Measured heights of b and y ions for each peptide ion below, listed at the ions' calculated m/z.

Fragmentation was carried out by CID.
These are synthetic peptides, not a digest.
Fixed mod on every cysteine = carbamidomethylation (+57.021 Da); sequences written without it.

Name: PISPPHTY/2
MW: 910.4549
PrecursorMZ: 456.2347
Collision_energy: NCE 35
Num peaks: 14
182.081 20 y1
211.144 33 b2
283.129 12 y2
298.176 16 b3
315.174 5 b6^2
351.166 5 y6^2
365.698 38 b7^2
420.188 2 y3
517.241 3 y4
614.293 24 y5
629.341 11 b6
701.325 100 y6
730.388 37 b7
814.409 5 y7

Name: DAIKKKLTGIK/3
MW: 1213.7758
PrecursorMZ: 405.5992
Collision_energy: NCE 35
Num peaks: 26
130.602 12 y2^2
147.113 14 y1
159.113 21 y3^2
187.071 17 b2
209.637 3 y4^2
260.197 3 y2
266.179 3 y5^2
300.155 6 b3
317.218 9 y3
330.226 20 y6^2
342.724 42 b6^2
394.274 86 y7^2
399.266 29 b7^2
418.266 24 y4
428.250 3 b4
449.790 20 b8^2
458.321 52 y8^2
478.300 14 b9^2
514.863 100 y9^2
531.350 33 y5
534.842 70 b10^2
550.382 17 y10^2
556.345 11 b5
659.445 9 y6
684.440 3 b6
787.540 9 y7

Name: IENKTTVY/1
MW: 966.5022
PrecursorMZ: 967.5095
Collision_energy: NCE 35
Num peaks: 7
357.177 2 b3
485.272 8 b4
586.320 11 b5
611.340 2 y5
687.367 11 b6
725.383 9 y6
786.436 100 b7

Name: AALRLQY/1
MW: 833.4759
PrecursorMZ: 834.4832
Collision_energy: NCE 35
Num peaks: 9
256.166 6 b3
310.140 4 y2
412.267 59 b4
423.224 3 y3
525.351 26 b5
579.325 11 y4
653.409 100 b6
692.409 9 y5
763.446 3 y6

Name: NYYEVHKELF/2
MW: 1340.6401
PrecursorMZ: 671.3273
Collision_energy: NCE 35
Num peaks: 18
278.114 13 b2
279.170 8 y2
408.213 1 y3
441.177 20 b3
467.725 2 b7^2
532.246 40 b8^2
532.774 33 y8^2
536.308 25 y4
570.219 11 b4
588.788 100 b9^2
614.306 13 y9^2
772.435 17 y6
806.347 14 b6
901.478 19 y7
934.442 9 b7
1063.484 12 b8
1064.541 36 y8
1176.568 2 b9

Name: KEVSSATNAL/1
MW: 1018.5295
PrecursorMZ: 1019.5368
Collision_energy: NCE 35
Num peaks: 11
357.213 3 b3
444.245 9 b4
489.267 1 y5
531.277 8 b5
602.314 29 b6
663.331 7 y7
703.362 24 b7
762.399 6 y8
817.405 42 b8
888.442 100 b9
891.442 3 y9

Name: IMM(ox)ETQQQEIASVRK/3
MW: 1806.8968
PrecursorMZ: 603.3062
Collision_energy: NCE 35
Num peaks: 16
245.132 6 b2
392.167 3 b3
402.282 1 y3
489.314 4 y4
521.210 4 b4
529.801 3 y9^2
560.352 9 y5
593.831 14 y10^2
644.354 11 y11^2
673.436 3 y6
708.876 26 y12^2
750.316 15 b6
782.393 100 y13^2
802.478 2 y7
831.403 2 b14^2
847.914 32 y14^2

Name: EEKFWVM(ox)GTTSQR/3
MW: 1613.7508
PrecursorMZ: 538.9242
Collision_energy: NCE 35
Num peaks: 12
387.187 20 b3
390.210 40 y3
398.685 90 y7^2
410.205 20 b6^2
448.219 20 y8^2
483.723 20 b7^2
491.257 60 y4
512.234 20 b8^2
592.305 10 y5
649.326 100 y6
678.840 20 y11^2
796.362 30 y7

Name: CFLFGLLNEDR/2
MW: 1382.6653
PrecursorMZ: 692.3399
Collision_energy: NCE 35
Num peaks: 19
290.146 6 y2
308.106 23 b2
419.188 6 y3
421.190 69 b3
482.248 2 y8^2
533.231 42 y4
538.790 2 y9^2
568.259 26 b4
625.280 6 b5
646.315 44 y5
738.364 23 b6
759.400 13 y6
816.421 100 y7
851.448 26 b7
963.489 86 y8
965.491 5 b8
1076.573 46 y9
1094.534 5 b9
1209.561 4 b10

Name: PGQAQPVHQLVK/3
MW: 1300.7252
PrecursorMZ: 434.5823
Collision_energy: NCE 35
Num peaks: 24
147.113 11 y1
155.081 5 b2
246.181 2 y2
283.140 13 b3
312.695 13 y5^2
354.177 13 b4
359.265 4 y3
362.229 4 y6^2
408.212 5 b8^2
410.756 49 y7^2
472.241 15 b9^2
474.785 4 y8^2
482.236 40 b5
487.324 7 y4
510.303 22 y9^2
528.783 35 b10^2
574.333 11 y10^2
578.317 100 b11^2
579.289 7 b6
602.844 84 y11^2
624.383 49 y5
678.357 5 b7
723.451 4 y6
820.504 25 y7

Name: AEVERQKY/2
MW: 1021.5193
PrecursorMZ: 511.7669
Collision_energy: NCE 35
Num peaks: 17
182.081 68 y1
201.087 6 b2
293.153 7 b5^2
300.155 3 b3
310.176 51 y2
357.182 10 b6^2
362.193 1 y5^2
411.727 31 y6^2
421.230 100 b7^2
438.235 22 y3
476.248 8 y7^2
585.299 9 b5
594.336 5 y4
713.358 25 b6
723.378 1 y5
822.447 5 y6
841.453 54 b7

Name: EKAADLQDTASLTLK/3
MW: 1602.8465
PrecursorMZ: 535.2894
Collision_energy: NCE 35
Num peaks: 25
260.197 6 y2
361.245 33 y3
367.226 17 y7^2
378.698 44 b7^2
424.740 22 y8^2
436.211 17 b8^2
474.329 22 y4
486.735 83 b9^2
488.769 28 y9^2
515.246 11 b5
522.254 39 b10^2
545.311 6 y10^2
561.361 100 y5
565.770 11 b11^2
602.825 11 y11^2
622.312 11 b12^2
628.330 17 b6
632.398 89 y6
672.836 11 b13^2
673.862 11 y13^2
729.378 17 b14^2
733.445 44 y7
756.389 11 b7
848.472 100 y8
871.416 6 b8

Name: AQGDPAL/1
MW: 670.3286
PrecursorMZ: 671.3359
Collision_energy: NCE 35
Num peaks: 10
200.103 3 b2
203.139 1 y2
257.124 1 b3
300.192 100 y3
372.151 24 b4
415.219 6 y4
469.204 15 b5
472.240 19 y5
540.241 81 b6
600.299 2 y6